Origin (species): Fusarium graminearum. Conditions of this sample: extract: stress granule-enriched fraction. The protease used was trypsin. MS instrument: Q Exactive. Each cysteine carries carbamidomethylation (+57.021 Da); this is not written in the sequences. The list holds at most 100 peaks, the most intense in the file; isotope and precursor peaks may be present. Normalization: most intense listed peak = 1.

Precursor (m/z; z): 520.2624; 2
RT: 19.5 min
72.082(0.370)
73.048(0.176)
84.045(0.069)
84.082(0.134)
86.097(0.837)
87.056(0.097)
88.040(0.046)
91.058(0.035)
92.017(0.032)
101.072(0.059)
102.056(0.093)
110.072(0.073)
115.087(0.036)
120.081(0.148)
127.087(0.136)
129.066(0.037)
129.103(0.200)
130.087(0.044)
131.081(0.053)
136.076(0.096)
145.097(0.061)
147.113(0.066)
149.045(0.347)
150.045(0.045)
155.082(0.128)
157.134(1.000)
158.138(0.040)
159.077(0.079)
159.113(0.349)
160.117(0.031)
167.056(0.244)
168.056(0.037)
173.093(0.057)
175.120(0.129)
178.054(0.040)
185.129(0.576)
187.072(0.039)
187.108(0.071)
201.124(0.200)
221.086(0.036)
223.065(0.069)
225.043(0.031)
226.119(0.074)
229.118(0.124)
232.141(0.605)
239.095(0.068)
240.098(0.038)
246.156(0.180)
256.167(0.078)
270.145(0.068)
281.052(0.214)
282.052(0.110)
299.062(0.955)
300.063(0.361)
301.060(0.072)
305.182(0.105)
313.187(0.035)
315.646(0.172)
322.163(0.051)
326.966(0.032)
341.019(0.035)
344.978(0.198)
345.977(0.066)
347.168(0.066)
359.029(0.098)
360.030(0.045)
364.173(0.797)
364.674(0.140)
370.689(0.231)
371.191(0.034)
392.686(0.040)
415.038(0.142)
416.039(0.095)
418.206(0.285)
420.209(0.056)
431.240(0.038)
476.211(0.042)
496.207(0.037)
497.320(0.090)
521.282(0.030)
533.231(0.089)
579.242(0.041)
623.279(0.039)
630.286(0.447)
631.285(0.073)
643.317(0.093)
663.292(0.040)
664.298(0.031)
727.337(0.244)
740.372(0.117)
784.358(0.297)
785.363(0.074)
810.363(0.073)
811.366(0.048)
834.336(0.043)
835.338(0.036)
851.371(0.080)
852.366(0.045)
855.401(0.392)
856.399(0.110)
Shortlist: {"AIAGPPDAS(+27.99)GR": "90%"}
Mods: formylation on S9
Precursor mass error: +0.8 ppm
Matched intensity: 48%
Bonds covered: 9 of 10
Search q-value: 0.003
Species: Gibberella zeae
Measured neutral mass: 1038.510 Da
Residues whose order the peaks leave open: A1-I2
Assignments: 86.10 = Imm-L/I | 88.04 = Imm-D | 101.07 = int. AG-CO | 127.09 = int. GP-CO | 129.07 = int. AG | 155.08 = int. GP | 157.13 = a2 | 158.14 = a2 isotope | 159.08 = int. DA-CO | 175.12 = y1 | 185.13 = b2 | 187.07 = int. DA | 226.12 = int. AGP | 232.14 = y2 | 256.17 = b3 | 313.19 = b4 | 315.65 = y6++ | 347.17 = y3 | 364.17 = y7++ | 364.67 = y7++ isotope | 392.69 = y8++ | 418.21 = y4 | 496.21 = int. PPDAS(+27.99) | 533.23 = y5 | 630.29 = y6 | 631.29 = y6 isotope | 727.34 = y7 | 784.36 = y8 | 785.36 = y8 isotope | 855.40 = y9 | 856.40 = y9 isotope